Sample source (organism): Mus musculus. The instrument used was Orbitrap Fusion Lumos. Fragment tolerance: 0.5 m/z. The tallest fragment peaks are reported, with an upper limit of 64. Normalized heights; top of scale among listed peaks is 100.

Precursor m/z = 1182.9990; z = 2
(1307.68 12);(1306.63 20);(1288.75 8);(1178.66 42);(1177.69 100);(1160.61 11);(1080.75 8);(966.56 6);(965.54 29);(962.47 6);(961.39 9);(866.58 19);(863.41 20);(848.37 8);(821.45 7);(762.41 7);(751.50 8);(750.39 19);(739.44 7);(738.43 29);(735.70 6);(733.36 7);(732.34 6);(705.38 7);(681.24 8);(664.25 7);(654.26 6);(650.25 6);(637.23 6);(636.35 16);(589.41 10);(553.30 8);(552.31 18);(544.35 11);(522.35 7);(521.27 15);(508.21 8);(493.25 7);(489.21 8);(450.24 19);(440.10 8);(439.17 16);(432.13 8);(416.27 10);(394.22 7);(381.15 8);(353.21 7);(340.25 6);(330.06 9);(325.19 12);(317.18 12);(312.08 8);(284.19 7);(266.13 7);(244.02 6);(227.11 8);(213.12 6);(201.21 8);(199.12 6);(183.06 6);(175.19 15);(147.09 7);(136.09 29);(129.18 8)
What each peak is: {"y1 +R": 175.19, "y3 +AA": 317.18, "y4 +V": 416.27, "y5 +Q": 544.35, "y7 +GH": 738.43, "y8 +Q": 866.58, "y9 +V": 965.54, "y10 +D": 1080.75, "y11 +P": 1177.69, "y11++": 589.41, "y12 +E": 1306.63, "b2 +[Gln->pyro-Glu]-QS": 199.12, "b3 +L": 312.08, "y11-NH3": 1160.61, "y12-H2O": 1288.75, "b4-H3PO4": 381.15, "b9-H3PO4": 961.39, "a3": 284.19, "b8-H3PO4 or y8-H2O": 848.37, "y7 isotope": 739.44, "b9-H3PO4 isotope": 962.47, "y9 isotope": 966.56, "y11 isotope": 1178.66, "y12 isotope": 1307.68}
Peptide call: [Gln->pyro-Glu]-QSLS[Phospho]S[Phospho]ADNLEPDVQGHQVAAR (confidence 95%)
Modified residues: cyclisation to pyroglutamate on the N-terminus, phosphorylation on S4 and phosphorylation on S5; Formula: C91H147N29O41P2; Share of listed intensity explained: 51%; Protein: Brefeldin A-inhibited guanine nucleotide-exchange protein 2 (Arfgef2, A2A5R2); Protein positions: 352-372; Protein's organism: Mus musculus